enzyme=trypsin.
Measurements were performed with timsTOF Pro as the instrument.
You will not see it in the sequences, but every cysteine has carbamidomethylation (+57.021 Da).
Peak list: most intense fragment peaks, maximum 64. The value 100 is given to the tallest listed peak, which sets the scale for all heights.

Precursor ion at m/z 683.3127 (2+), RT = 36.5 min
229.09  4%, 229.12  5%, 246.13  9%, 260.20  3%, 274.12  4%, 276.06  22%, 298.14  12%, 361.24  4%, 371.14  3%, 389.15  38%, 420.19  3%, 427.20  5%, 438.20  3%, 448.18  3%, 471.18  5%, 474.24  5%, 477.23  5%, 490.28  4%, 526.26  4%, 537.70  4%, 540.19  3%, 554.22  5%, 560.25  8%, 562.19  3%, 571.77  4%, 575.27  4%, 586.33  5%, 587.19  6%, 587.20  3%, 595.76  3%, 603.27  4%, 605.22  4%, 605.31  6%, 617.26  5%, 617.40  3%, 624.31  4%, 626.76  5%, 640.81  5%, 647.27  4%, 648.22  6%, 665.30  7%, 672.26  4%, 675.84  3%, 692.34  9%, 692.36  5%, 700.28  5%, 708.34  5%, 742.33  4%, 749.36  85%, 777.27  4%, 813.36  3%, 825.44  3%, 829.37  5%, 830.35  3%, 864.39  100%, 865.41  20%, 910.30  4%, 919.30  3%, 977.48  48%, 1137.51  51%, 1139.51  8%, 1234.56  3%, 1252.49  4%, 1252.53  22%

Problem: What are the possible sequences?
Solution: IDCLDGSDETLK, 99%

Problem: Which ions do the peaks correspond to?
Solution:
- y2, 260.20
- y3, 361.24
- y4, 490.28
- y5, 605.31
- y6, 692.34
- y7, 749.36
- y8, 864.39
- y9, 977.48
- y10, 1137.51
- y11, 1252.53
- y11^2+, 626.76
- b2, 229.12
- b3, 389.15
- b5, 617.26
- y10-H2O^2+, 560.25
- b3-H2O, 371.14
- internal DC, 276.06

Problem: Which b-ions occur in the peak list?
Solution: b2, b3 and b5.

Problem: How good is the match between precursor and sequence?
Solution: The expected m/z is 683.3138, making the error -1.5 ppm.

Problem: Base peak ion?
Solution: Peak at m/z 864.39, assigned y8: the last 8 residues (DGSDETLK), charge 1+.